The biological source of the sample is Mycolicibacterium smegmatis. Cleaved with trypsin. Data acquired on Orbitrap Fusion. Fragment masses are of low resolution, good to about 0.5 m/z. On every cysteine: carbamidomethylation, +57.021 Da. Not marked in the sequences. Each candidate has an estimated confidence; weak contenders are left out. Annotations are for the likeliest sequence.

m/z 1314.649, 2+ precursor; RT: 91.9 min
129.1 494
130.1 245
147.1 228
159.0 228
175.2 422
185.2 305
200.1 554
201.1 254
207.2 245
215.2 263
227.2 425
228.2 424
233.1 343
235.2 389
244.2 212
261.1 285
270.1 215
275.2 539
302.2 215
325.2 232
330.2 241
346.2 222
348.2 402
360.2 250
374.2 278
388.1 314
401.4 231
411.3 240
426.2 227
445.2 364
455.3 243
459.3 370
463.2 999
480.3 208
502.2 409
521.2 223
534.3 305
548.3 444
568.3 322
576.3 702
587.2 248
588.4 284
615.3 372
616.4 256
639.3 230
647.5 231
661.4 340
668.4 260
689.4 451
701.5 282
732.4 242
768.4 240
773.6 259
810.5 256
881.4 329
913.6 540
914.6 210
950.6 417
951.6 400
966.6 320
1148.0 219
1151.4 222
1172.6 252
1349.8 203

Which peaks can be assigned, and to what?
- 147.1: y1+
- 275.2: y2+
- 346.2: y3+
- 459.3: y4+
- 588.4: y5+
- 701.5: y6+
- 913.6: y8+
- 1172.6: y11+
- 235.2: b2+
- 768.4: b7+
- 881.4: b8+
- 129.1: y1-H2O+
- 548.3: b5-H2O+
- 207.2: a2+
- 159.0: immonium W
- 914.6: y8+ M+1

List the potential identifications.
AYAPYSDLIWM[Oxidation]ETGTPDLELAKK (prob. 99%)

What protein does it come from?
Isocitrate lyase (icl, I7G4E1), residues 274 to 296.